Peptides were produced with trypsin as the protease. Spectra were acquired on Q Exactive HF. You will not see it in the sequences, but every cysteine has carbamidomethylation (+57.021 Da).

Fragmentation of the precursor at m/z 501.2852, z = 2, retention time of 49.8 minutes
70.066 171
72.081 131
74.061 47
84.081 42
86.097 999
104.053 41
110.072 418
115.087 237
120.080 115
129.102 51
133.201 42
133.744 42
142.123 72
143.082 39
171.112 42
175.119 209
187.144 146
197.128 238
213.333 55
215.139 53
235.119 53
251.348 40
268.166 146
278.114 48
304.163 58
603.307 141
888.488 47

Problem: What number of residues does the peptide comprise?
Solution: Number of residues: 9.

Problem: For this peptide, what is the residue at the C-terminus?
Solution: Residue: arginine (R).

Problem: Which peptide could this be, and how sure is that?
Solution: ITALGLEER
Assignment confidence: very strong

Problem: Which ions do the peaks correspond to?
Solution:
- immonium T, 74.061
- immonium L/I, 86.097
- int LG, 171.112
- y1, 175.119
- a2, 187.144
- b2-H2O, 197.128
- b2, 215.139
- b3-H2O, 268.166
- y2, 304.163
- y5, 603.307
- y8, 888.488

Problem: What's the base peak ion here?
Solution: The signal at m/z 86.097 is annotated immonium L/I: the immonium ion of leucine or isoleucine.

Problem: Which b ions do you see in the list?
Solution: b2.

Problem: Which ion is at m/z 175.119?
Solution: It is y1 at m/z 175.119: the last residue (R), charge 1+.

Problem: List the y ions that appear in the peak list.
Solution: y1, y2, y5 and y8.